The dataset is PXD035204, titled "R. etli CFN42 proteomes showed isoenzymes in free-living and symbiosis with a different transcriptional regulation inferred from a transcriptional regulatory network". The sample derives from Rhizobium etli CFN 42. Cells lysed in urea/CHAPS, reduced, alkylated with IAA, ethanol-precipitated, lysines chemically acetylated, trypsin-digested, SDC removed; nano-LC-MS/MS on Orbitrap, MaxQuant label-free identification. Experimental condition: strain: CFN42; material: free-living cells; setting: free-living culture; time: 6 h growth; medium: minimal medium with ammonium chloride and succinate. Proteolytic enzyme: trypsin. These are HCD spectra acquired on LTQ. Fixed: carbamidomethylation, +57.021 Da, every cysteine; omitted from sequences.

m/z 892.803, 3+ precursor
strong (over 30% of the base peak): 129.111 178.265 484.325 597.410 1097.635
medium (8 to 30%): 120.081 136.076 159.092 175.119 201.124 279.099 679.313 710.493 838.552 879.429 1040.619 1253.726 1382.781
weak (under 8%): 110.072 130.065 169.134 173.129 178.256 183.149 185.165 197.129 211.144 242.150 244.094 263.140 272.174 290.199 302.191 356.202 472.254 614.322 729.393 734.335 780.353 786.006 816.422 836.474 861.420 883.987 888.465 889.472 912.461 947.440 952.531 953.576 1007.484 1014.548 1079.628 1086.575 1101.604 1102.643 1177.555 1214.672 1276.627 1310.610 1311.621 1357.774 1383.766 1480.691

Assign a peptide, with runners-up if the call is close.
  YDFGPVTVQSTVEGVGSDQLLPLVR (confidence 0.99)

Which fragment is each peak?
120.081 imm F, 136.076 imm Y, 169.134 int. PV-CO, 173.129 int. VT-CO, 175.119 y1+, 183.149 int. LP-CO, 197.129 int. PV, 201.124 int. VT, 211.144 int. LP, 242.150 int. QL, 244.094 int. DQ, 279.099 b2+, 484.325 y4+, 597.410 y5+, 679.313 b6+, 710.493 y6+, 780.353 b7+, 838.552 y7+, 861.420 b8-H2O+, 879.429 b8+, 953.576 y8+, 1007.484 b9+, 1040.619 y9+, 1079.628 y10-H2O+, 1097.635 y10+, 1177.555 b11-H2O+, 1253.726 y12+, 1276.627 b12-H2O+, 1382.781 y13+, 1480.691 b14+

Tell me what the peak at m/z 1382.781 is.
The signal at m/z 1382.781 is annotated y13+: the last 13 residues (EGVGSDQLLPLVR), charge 1+.

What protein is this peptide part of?
Outer membrane protein assembly factor BamA (omp1, Q2K8Y0), residues 278 to 302.